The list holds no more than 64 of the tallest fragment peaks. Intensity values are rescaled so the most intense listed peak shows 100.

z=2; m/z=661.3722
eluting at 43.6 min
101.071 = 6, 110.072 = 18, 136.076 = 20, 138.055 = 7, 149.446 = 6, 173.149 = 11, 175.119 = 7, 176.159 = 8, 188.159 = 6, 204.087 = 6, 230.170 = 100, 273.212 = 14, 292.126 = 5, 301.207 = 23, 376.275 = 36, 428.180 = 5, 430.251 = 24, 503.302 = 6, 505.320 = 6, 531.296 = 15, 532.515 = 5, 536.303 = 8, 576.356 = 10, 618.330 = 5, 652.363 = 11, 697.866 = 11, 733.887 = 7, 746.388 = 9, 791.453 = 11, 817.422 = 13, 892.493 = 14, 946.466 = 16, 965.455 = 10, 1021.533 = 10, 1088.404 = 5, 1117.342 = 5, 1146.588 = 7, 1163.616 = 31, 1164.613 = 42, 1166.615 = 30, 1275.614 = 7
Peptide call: [TMT6plex]-AETSQAEK[TMT6plex]
Confidence: confident, 99%
Formula: C50[13C]8H98N12[15N]2O20
Precursor error: +0.6 ppm
Share of listed intensity explained: 55%
Bonds covered: 7 of 7
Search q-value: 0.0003
Precursor neutral mass: 1320.730 Da
Fragment matches:
376.275,y(1)
505.320,y(2)
576.356,y(3)
791.453,y(5)
892.493,y(6)
1021.533,y(7)
301.207,b(1)
430.251,b(2)
531.296,b(3)
618.330,b(4)
746.388,b(5)
817.422,b(6)
946.466,b(7)
273.212,a(1)
503.302,a(3)
652.363,prec-H2O++
101.071,immonium Q
230.170,intact tag

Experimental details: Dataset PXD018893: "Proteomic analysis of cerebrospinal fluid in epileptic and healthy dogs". The sample was obtained from Canis lupus familiaris. Conditions of this sample: material: cerebrospinal fluid. The enzyme used for digestion was trypsin. Run on Q Exactive Plus.